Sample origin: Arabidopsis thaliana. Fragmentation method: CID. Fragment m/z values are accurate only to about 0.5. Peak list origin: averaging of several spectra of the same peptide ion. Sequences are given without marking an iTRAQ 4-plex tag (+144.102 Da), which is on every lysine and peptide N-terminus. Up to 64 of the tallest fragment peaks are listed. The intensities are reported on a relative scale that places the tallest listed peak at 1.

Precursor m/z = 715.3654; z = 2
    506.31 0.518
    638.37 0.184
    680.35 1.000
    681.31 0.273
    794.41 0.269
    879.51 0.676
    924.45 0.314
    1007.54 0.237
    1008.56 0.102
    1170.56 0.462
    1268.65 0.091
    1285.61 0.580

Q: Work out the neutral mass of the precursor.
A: Mass (neutral) 1428.716 Da, computed as (m/z − 1.00728) × 2.

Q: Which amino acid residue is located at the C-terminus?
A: K (lysine).

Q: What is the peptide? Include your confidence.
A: DYQELMNTK
Chance of being right: 99%

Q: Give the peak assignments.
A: 506.31: y3, 680.35: b4, 681.31: b4 isotope, 879.51: y6, 924.45: b6, 1007.54: y7, 1008.56: y7 isotope, 1170.56: y8